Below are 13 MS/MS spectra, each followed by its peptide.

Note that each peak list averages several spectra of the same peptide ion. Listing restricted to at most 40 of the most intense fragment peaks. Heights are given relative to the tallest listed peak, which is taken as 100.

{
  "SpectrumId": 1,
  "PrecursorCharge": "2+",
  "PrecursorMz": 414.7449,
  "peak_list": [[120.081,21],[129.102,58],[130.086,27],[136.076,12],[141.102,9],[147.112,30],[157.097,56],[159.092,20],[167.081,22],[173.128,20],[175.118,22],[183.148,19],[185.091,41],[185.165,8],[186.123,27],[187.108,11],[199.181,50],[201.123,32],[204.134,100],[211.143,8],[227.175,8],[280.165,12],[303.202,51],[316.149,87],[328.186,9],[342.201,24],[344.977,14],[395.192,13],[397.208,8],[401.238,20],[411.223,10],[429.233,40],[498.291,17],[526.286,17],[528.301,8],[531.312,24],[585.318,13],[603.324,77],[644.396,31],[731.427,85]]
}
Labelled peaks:
- y1, 147.112
- y2, 204.134
- y3, 303.202
- y5, 531.312
- y6, 644.396
- y7, 731.427
- b2, 185.091
- b5, 526.286
- y1-18, 129.102
- y1-17, 130.086
- y2-18, 186.123
- y2-17, 187.108
- b2-18, 167.081
- b3-18, 280.165
- b4-18, 395.192
- a2, 157.097
- a5, 498.291
- int(SL-28), 173.128
- int(SL), 201.123
- int(SLD), 316.149
- int(DLV), 328.186
- int(LDL), 342.201
- int(SLDL), 429.233
Candidate sequences:
  PSLDLVGK: 0.99
Backbone bonds with an ion: 6 of 7

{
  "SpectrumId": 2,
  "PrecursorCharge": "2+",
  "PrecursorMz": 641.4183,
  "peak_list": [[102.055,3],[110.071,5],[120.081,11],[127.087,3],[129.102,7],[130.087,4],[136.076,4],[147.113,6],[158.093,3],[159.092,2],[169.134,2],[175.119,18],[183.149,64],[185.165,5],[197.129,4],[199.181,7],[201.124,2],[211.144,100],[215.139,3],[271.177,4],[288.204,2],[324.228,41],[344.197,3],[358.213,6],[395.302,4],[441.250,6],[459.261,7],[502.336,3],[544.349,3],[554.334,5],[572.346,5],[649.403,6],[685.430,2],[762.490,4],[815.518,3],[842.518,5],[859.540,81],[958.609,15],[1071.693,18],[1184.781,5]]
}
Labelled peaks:
- y1, 175.119
- y2, 288.204
- y4, 502.336
- y5, 649.403
- y6, 762.490
- y7, 859.540
- y8, 958.609
- y9, 1071.693
- y10, 1184.781
- b2, 211.144
- b3, 324.228
- y1-17, 158.093
- y2-17, 271.177
- y7-17, 842.518
- a2, 183.149
- int(VP-28), 169.134
- int(VP), 197.129
- int(TL), 215.139
- int(PLF), 358.213
- int(PLFT), 459.261
- int(PLFTL), 572.346
- int(PLFTLI), 685.430
- imm. F, 120.081
Candidate sequences:
  PLLVPLFTLIR: 0.99
Backbone bonds with an ion: 9 of 10

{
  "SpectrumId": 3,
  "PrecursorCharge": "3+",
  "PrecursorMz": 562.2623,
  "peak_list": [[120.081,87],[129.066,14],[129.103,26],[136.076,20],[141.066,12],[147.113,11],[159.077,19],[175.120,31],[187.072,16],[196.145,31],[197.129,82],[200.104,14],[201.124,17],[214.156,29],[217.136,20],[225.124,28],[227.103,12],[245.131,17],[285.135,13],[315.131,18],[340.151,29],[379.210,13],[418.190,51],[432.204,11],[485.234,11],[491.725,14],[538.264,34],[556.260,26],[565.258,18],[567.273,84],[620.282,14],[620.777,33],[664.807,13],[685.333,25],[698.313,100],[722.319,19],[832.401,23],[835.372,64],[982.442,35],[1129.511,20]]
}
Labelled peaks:
- y1, 175.120
- y3, 379.210
- y5, 567.273
- y6, 698.313
- y7, 835.372
- y7(2+), 418.190
- y8, 982.442
- y8(2+), 491.725
- y9, 1129.511
- y9(2+), 565.258
- y11(2+), 664.807
- y12(2+), 722.319
- y10-17(2+), 620.777
- b2-17, 225.124
- b3-17, 340.151
- b5-18, 538.264
- b6-18, 685.333
- b7-18, 832.401
- b8-18(2+), 485.234
- a2, 214.156
- int(DA-28), 159.077
- int(DA), 187.072
- int(AQ), 200.104
- int(FH), 285.135
- int(DAQ), 315.131
- int(FFH), 432.204
- imm. F, 120.081
Candidate sequences:
  QLDAQFFHMGMGFR: 0.99
Backbone bonds with an ion: 9 of 13

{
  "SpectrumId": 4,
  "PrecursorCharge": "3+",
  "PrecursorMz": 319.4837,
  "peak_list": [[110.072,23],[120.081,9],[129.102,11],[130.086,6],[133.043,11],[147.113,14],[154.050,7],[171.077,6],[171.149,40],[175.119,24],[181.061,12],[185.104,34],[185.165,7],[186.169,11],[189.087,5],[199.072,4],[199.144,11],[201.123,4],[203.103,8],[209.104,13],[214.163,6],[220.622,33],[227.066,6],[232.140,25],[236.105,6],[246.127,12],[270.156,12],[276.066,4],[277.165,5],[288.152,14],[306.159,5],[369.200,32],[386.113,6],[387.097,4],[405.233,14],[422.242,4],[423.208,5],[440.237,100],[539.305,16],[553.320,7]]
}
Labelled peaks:
- y1, 175.119
- y2, 232.140
- y3, 369.200
- y3(2+), 185.104
- y4, 440.237
- y4(2+), 220.622
- y5, 553.320
- y5(2+), 277.165
- y4-17, 423.208
- b2-17, 227.066
- b3-18, 386.113
- b3-17, 387.097
- int(AH), 209.104
- int(DC(cam)), 276.066
- imm. H, 110.072
- imm. C(cam), 133.043
Candidate sequences:
  QDC(cam)IAHGR: 0.99
Backbone bonds with an ion: 5 of 7

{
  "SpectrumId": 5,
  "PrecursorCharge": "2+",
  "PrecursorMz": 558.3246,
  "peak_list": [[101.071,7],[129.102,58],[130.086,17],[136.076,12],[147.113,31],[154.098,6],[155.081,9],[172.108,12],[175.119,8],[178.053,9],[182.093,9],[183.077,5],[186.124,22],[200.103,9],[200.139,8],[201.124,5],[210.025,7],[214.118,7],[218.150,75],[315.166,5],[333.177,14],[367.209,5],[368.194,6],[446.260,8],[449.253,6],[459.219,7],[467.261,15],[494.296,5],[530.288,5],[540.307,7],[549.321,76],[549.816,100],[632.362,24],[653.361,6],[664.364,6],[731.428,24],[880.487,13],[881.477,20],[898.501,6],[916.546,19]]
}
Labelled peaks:
- y1, 147.113
- y2, 218.150
- y3, 333.177
- y4, 446.260
- y6, 632.362
- y7, 731.428
- y9, 916.546
- y10(2+), 494.296
- b2, 200.103
- b9, 898.501
- y1-18, 129.102
- y1-17, 130.086
- y2-18, 200.139
- y2-17, 201.124
- y3-18, 315.166
- b2-18, 182.093
- b2-17, 183.077
- b4-18, 367.209
- b4-17, 368.194
- b5-17, 467.261
- b7-17, 653.361
- b9-18, 880.487
- b9-17, 881.477
- a1, 101.071
- a2, 172.108
- p-18(2+), 549.321
- p-17(2+), 549.816
- int(GK), 186.124
Candidate sequences:
  QAGKVSVIDAK: 0.99
Backbone bonds with an ion: 8 of 10

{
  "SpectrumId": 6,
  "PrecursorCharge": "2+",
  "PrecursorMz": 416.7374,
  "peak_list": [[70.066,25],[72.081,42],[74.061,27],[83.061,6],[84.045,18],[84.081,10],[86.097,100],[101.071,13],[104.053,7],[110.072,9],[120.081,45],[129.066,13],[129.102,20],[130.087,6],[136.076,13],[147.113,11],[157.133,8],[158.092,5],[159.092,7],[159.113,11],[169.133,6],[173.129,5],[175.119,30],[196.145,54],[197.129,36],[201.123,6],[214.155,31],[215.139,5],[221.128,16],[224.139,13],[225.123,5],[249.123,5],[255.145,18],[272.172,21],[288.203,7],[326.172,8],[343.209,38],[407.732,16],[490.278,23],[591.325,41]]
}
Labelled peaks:
- y1, 175.119
- y2, 272.172
- y5, 591.325
- y1-17, 158.092
- y2-17, 255.145
- b2-18, 224.139
- b2-17, 225.123
- b3-17, 326.172
- a1, 101.071
- a2, 214.155
- p-18(2+), 407.732
- int(IT-18), 197.129
- int(IT), 215.139
- int(TF-28), 221.128
- int(TF), 249.123
- imm. P, 70.066
- imm. T, 74.061
- imm. Q-17, 84.045
- imm. L/I, 86.097
- imm. F, 120.081
Candidate sequences:
  QITFAPR: 0.99
Backbone bonds with an ion: 3 of 6

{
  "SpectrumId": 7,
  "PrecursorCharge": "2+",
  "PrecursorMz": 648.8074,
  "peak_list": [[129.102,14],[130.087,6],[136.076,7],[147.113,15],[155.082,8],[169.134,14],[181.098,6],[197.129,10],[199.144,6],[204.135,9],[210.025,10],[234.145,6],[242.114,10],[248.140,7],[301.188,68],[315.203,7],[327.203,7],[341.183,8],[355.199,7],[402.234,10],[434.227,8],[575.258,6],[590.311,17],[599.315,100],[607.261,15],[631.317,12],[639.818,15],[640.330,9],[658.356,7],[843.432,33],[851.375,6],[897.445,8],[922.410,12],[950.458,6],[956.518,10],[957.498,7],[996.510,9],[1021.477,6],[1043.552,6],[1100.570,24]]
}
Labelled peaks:
- y1, 147.113
- y3, 315.203
- y7, 851.375
- y8, 922.410
- y9, 1021.477
- y1-18, 129.102
- y1-17, 130.087
- a2, 248.140
Candidate sequences:
  QFVAC(cam)QM(ox)TPAK: 0.90
Backbone bonds with an ion: 5 of 10

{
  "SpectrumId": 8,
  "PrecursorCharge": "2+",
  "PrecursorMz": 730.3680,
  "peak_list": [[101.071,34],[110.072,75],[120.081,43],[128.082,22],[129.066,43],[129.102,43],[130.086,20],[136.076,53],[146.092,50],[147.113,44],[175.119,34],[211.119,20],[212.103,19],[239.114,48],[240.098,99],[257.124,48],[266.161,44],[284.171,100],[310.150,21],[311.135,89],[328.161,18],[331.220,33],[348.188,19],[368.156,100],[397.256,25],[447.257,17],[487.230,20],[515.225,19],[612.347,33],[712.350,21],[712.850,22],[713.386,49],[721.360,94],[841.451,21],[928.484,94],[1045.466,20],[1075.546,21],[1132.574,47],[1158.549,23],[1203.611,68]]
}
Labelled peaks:
- y1, 147.113
- y2, 284.171
- y3, 397.256
- y5, 612.347
- y7, 841.451
- y8, 928.484
- y9, 1075.546
- y10, 1132.574
- y11, 1203.611
- b2, 257.124
- b3, 328.161
- y1-18, 129.102
- y1-17, 130.086
- y2-18, 266.161
- b2-18, 239.114
- b2-17, 240.098
- b3-18, 310.150
- b3-17, 311.135
- b4-17, 368.156
- b5-17, 515.225
- b10-18, 1045.466
- b11-18, 1158.549
- a1, 101.071
- p-18(2+), 721.360
- int(AG), 129.066
- imm. H, 110.072
- imm. F, 120.081
Candidate sequences:
  QQAGFSQTSQIHK: 0.99
Backbone bonds with an ion: 9 of 12

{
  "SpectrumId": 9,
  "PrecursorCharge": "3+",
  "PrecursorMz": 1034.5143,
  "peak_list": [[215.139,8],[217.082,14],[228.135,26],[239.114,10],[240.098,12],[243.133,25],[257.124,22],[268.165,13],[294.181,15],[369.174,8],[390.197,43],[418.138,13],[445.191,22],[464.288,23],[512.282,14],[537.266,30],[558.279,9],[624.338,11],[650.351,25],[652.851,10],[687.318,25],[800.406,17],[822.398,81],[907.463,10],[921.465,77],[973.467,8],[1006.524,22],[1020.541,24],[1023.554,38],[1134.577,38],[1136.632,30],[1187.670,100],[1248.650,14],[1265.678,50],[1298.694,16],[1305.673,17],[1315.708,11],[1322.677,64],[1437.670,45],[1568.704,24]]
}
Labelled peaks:
- y4, 390.197
- y5, 537.266
- y6, 650.351
- y8, 822.398
- y9, 921.465
- y10, 1020.541
- b2, 257.124
- b9, 1023.554
- b9(2+), 512.282
- b10, 1136.632
- b11, 1265.678
- b2-18, 239.114
- b2-17, 240.098
- b8-17, 907.463
- b9-17, 1006.524
- b11-17, 1248.650
- b11-18(2+), 624.338
- b12-17, 1305.673
- b12-18(2+), 652.851
- int(IE-28), 215.139
- int(IE), 243.133
- int(GPL), 268.165
Candidate sequences:
  QQATRPIEVIEGPLMDGMN(deam)VVGDLFGEGK: 0.90
Backbone bonds with an ion: 10 of 28

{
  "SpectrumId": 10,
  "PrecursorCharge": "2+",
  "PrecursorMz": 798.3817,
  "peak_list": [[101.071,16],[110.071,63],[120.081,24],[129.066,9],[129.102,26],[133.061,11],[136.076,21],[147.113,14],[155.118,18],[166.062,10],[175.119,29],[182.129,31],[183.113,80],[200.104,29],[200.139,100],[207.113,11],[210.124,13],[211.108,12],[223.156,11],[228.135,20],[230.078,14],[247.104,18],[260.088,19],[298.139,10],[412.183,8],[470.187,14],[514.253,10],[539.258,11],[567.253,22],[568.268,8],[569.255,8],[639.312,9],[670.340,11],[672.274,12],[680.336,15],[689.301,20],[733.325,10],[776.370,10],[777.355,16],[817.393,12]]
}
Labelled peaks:
- y1, 133.061
- y2, 247.104
- y6, 689.301
- b2, 228.135
- y2-17, 230.078
- y6-17, 672.274
- b2-18, 210.124
- b2-17, 211.108
- b3-17, 298.139
- b4-18, 412.183
- b5-17, 470.187
- b6-18, 568.268
- b6-17, 569.255
- b7-18, 639.312
- b8-18, 776.370
- b8-17, 777.355
- b10-17(2+), 514.253
- a1, 101.071
- a2, 200.139
- int(SDG), 260.088
- imm. H, 110.071
- imm. F, 120.081
Candidate sequences:
  QVSDGVAHIHASFNN: 0.90
Backbone bonds with an ion: 4 of 14

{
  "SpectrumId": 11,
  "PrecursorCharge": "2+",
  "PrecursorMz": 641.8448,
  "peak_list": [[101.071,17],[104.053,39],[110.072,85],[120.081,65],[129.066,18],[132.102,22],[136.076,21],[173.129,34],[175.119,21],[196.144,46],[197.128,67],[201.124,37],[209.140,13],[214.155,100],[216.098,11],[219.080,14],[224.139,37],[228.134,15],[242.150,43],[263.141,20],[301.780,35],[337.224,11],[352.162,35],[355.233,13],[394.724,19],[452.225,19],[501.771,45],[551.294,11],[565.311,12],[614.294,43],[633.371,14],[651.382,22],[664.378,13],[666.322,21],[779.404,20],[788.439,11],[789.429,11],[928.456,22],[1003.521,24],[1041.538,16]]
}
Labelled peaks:
- y1, 132.102
- y2, 263.141
- y5, 614.294
- y8, 928.456
- y9, 1041.538
- b2, 242.150
- b3, 355.233
- b2-18, 224.139
- b3-18, 337.224
- b6-18, 651.382
- b7-18, 788.439
- b7-17, 789.429
- b7-18(2+), 394.724
- b9-17, 1003.521
- b9-18(2+), 501.771
- a1, 101.071
- a2, 214.155
- int(TV-28), 173.129
- int(TV), 201.124
- int(NT), 216.098
- int(IN), 228.134
- int(HVD), 352.162
- int(NTVH), 452.225
- imm. M, 104.053
- imm. H, 110.072
Candidate sequences:
  QLINTVHVDML: 0.99
Backbone bonds with an ion: 5 of 10

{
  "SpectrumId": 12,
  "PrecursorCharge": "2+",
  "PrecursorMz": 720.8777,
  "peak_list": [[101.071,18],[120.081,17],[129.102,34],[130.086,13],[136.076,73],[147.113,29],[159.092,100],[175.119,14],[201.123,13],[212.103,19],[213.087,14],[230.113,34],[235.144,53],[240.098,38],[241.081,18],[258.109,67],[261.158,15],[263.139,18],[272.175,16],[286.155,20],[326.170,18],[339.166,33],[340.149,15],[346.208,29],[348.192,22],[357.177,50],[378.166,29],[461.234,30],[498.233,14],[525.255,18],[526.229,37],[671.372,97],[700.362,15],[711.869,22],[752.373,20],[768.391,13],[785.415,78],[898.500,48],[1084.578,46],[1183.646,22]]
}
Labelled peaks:
- y1, 147.113
- y3, 346.208
- y4, 461.234
- y6, 671.372
- y7, 785.415
- y8, 898.500
- y9, 1084.578
- y10, 1183.646
- b2, 258.109
- b3, 357.177
- y1-18, 129.102
- y1-17, 130.086
- y7-17, 768.391
- b2-18, 240.098
- b2-17, 241.081
- b3-18, 339.166
- b3-17, 340.149
- b4-17, 526.229
- b6-18, 752.373
- a1, 101.071
- a2, 230.113
- p-18(2+), 711.869
- int(NP), 212.103
- int(VW), 286.155
- int(PID), 326.170
- imm. W, 159.092
Candidate sequences:
  QEVWINPIDAQK: 0.99
Backbone bonds with an ion: 8 of 11

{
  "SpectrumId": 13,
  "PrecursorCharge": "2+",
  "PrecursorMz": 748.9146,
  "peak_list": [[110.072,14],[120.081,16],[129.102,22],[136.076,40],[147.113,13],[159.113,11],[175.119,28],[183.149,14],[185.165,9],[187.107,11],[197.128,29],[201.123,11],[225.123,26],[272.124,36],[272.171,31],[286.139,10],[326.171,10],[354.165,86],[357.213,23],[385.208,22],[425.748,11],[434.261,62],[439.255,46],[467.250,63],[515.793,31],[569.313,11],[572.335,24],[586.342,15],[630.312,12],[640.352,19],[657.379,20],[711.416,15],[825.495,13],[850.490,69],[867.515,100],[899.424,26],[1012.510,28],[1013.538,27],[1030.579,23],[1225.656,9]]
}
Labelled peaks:
- y1, 175.119
- y2, 272.171
- y5, 586.342
- y6, 657.379
- y8, 867.515
- y8(2+), 434.261
- y9, 1030.579
- y9(2+), 515.793
- y10(2+), 572.335
- b2, 225.123
- b3, 354.165
- b4, 467.250
- b5, 630.312
- b11, 1225.656
- y5-17, 569.313
- y6-17, 640.352
- y8-17, 850.490
- y8-17(2+), 425.748
- a2, 197.128
- a3, 326.171
- a4, 439.255
- imm. Y, 136.076
Candidate sequences:
  Q(pyro)IEIYPIAGTRPR: 0.99
Backbone bonds with an ion: 8 of 12

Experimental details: The sample was sourced from Escherichia coli. The data were collected using HCD fragmentation.